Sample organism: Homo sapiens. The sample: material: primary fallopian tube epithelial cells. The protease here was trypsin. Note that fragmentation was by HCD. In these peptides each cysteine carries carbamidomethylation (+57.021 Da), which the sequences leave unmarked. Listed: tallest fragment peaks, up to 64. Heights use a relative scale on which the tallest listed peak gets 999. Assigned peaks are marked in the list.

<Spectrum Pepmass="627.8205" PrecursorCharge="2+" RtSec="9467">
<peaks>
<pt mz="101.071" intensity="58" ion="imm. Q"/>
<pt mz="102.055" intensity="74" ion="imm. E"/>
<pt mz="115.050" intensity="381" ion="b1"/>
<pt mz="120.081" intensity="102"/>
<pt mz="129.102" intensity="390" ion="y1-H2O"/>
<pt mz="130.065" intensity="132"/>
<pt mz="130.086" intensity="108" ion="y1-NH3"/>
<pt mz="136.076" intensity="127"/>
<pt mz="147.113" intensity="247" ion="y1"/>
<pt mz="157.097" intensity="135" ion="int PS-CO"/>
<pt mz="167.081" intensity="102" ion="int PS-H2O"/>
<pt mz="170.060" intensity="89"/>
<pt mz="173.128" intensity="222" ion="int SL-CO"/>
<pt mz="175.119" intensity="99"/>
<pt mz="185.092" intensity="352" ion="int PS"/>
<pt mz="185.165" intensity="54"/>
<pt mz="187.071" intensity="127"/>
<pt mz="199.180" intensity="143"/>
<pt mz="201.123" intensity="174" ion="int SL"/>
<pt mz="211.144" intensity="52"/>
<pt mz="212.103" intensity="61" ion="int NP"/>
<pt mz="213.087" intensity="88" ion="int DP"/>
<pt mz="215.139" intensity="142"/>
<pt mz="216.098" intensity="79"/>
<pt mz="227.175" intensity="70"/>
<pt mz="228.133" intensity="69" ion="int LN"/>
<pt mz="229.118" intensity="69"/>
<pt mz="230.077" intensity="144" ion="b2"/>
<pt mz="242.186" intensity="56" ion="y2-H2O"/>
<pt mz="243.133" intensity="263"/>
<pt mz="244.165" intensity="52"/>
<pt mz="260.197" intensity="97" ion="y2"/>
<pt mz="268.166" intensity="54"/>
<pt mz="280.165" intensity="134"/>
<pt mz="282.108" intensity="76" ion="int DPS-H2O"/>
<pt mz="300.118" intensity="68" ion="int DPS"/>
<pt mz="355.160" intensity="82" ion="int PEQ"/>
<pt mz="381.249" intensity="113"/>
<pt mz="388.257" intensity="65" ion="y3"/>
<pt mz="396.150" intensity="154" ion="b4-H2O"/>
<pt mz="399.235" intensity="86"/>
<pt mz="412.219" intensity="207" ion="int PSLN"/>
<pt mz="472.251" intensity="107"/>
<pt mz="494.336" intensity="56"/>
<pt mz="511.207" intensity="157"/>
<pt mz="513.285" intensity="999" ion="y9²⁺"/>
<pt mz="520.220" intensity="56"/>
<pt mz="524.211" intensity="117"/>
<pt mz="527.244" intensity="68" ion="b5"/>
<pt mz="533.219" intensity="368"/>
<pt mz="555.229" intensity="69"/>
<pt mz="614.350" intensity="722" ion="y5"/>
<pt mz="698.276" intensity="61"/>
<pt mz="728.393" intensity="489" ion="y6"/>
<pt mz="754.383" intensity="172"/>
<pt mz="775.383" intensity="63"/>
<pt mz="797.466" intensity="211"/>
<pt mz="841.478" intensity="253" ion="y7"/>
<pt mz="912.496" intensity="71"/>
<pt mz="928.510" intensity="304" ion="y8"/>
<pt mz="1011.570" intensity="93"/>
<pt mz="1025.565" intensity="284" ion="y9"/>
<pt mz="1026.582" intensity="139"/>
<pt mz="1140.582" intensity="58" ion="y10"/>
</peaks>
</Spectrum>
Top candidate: [Carbamyl]-ADPSLNPEQLK
Estimated probability: 0.99
Close rivals: none
Modifications: carbamylation on the N-terminus
Elemental formula: C53H87N15O20
Theoretical neutral mass: 1253.6252 Da
Intensity explained: 64%
Bond coverage: 9 of 10
Source protein: Protein kinase C and casein kinase substrate in neurons protein 2 (PACSIN2, Q9UNF0)
Residues: 178-188
Taxon: Homo sapiens
Neutral mass: 1253.626 Da